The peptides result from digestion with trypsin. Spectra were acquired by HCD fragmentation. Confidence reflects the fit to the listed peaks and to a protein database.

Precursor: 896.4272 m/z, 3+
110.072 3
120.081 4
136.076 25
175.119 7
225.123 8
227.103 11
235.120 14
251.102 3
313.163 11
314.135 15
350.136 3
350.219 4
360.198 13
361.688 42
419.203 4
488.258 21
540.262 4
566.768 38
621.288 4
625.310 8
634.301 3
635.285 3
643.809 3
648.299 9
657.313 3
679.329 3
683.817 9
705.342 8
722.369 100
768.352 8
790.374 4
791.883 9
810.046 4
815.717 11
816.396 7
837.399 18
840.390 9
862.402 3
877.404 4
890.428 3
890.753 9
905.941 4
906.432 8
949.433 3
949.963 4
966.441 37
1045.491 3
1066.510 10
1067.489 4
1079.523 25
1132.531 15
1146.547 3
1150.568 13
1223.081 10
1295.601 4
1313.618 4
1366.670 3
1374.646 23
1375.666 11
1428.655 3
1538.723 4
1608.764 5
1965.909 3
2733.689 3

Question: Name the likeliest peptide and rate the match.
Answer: (ac)-SLPESPHSPATLDYALEDPHQGQR [near certain]

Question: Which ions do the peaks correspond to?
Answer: 175.119 -> y1; 360.198 -> y3; 488.258 -> y4; 625.310 -> y5; 313.163 -> y5++; 722.369 -> y6; 361.688 -> y6++; 837.399 -> y7; 419.203 -> y7++; 966.441 -> y8; 1079.523 -> y9; 540.262 -> y9++; 1150.568 -> y10; 1313.618 -> y11; 657.313 -> y11++; 1428.655 -> y12; 905.941 -> y16++; 1066.510 -> y19++; 1223.081 -> y22++; 815.717 -> y22+++; 790.374 -> b7; 877.404 -> b8; 1045.491 -> b10; 1146.547 -> b11; 1374.646 -> b13; 1608.764 -> b15; 1965.909 -> b18; 705.342 -> y6-NH3; 1132.531 -> y10-H2O; 1295.601 -> y11-H2O; 648.299 -> y11-H2O++; 225.123 -> b2-H2O; 890.428 -> precursor-H2O+++; 890.753 -> precursor-NH3+++; 227.103 -> int. PE; 235.120 -> int. PH; 314.135 -> int. PES; 350.136 -> int. DYA; 110.072 -> immonium H; 136.076 -> immonium Y